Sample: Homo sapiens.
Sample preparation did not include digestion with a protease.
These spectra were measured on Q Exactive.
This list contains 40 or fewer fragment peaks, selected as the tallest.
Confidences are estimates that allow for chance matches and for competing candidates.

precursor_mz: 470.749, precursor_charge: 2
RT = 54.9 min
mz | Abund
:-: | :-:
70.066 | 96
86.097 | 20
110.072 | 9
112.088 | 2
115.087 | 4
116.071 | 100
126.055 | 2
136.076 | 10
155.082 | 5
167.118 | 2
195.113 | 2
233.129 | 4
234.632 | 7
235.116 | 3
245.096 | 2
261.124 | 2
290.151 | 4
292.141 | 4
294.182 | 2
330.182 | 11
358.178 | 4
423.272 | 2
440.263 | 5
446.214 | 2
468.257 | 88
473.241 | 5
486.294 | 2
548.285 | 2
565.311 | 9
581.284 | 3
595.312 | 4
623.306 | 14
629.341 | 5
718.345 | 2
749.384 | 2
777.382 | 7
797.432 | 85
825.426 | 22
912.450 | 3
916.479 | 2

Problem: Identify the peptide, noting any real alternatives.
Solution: [Gln->pyro-Glu]-QSIRPPYP - very high

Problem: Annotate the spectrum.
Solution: 70.066 (immonium P), 86.097 (immonium L/I), 112.088 (immonium R-17), 116.071 (y1), 136.076 (immonium Y), 167.118 (int(PP-28)), 195.113 (int(PP)), 234.632 (b4^2), 261.124 (y2-18), 358.178 (y3-18), 440.263 (a4), 468.257 (b4), 473.241 (y4), 548.285 (b5-17), 565.311 (b5), 629.341 (y5), 797.432 (a7), 825.426 (b7)

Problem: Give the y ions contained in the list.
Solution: y1, y4 and y5.

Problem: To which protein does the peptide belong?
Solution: Amelogenin, X isoform (AMELX, Q99217), residues 43 to 50.